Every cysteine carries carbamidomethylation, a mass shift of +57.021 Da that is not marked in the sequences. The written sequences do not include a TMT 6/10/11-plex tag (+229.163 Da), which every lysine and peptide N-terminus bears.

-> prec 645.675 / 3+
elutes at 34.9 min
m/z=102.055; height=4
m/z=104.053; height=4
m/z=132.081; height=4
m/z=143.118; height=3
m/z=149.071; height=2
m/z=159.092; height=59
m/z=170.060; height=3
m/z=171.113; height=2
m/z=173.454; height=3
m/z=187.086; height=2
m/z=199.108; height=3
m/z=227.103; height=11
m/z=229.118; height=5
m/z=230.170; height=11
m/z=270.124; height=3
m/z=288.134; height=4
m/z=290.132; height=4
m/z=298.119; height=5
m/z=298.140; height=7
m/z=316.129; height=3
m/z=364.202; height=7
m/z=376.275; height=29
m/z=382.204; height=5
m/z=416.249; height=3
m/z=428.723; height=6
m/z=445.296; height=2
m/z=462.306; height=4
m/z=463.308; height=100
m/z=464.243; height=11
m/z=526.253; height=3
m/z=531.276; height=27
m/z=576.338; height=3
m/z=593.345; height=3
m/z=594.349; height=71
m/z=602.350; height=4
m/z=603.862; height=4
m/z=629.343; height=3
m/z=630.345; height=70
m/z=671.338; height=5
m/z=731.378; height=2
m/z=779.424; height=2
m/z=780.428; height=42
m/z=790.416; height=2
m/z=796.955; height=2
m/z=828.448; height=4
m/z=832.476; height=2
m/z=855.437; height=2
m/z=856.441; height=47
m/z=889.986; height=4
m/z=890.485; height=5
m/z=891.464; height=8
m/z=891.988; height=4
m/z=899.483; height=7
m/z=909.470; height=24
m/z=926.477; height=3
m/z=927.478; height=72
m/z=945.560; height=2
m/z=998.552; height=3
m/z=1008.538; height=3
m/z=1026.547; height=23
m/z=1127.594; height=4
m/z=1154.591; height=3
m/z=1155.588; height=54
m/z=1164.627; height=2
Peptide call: WDVPEAVEWMSK (99%)
Mods: only the fixed ones; Molecular formula: C84[13C]8H137N17[15N]2O24S; Share of listed intensity explained: 88%; Bonds covered: 10 of 11; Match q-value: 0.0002; Protein match: Mitochondrial enolase superfamily member 1 (ENOSF1, Q7L5Y1)
Peak identities: immonium E = 102.055, immonium M = 104.053, int AV-CO = 143.118, immonium W = 159.092, int AV = 171.113, int PE-CO = 199.108, int PE = 227.103, int VE = 229.118, cleaved tag = 230.170, int EW-CO = 288.134, int EW-H2O = 298.119, int PEA = 298.140, int EW = 316.129, y1 = 376.275, y4-NH3²⁺ = 382.204, b1 = 416.249, y2-H2O = 445.296, y2 = 463.308, int PEAVE = 526.253, b2 = 531.276, y3-H2O = 576.338, y3 = 594.349, a3 = 602.350, b3 = 630.345, y4 = 780.428, a5 = 828.448, b5 = 856.441, y5-H2O = 891.464, a6 = 899.483, y5 = 909.470, b6 = 927.478, a7 = 998.552, y6 = 1008.538, b7 = 1026.547, a8 = 1127.594, b8 = 1155.588

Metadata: The sample originates from Homo sapiens. Sample details: material: sperm from semen; clinical group: normal. The sample was digested using trypsin. The instrument was Orbitrap Fusion, and the fragmentation method was HCD.